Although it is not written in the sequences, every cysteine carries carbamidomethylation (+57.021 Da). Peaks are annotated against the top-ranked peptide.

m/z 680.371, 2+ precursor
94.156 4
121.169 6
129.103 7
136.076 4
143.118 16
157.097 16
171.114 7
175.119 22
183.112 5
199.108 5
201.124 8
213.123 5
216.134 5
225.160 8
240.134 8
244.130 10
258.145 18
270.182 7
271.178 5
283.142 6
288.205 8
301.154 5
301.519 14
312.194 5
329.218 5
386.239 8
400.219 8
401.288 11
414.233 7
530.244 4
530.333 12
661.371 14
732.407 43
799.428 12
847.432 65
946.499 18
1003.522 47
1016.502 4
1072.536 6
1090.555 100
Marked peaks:
175.119: y1
288.205: y2
401.288: y3
530.333: y4
661.371: y5
732.407: y6
847.432: y7
946.499: y8
1003.522: y9
1090.555: y10
157.097: b2
270.182: b3
414.233: b5
1072.536: b11
271.178: y2-NH3
129.103: a2
386.239: a5
143.118: internal-GI-CO
171.114: internal-GI
183.112: internal-IS-H2O
201.124: internal-IS
240.134: internal-GIS-H2O
244.130: internal-SGV
258.145: internal-GIS
Proposed peptide: VGISGVDAMELLR, 0.99
PTMs: none
Chemical formula: C58H102N16O19S
Share of listed intensity explained: 82%
Backbone bonds with an ion: 11 of 12
Taxon: Streptomyces peucetius
Precursor neutral mass: 1358.727 Da

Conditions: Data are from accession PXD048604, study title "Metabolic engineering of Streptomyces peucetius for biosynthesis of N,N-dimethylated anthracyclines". In terms of species, the sample is from Streptomyces peucetius subsp. caesius. The protease here was trypsin. The instrument was Q Exactive HF, and the fragmentation method was HCD.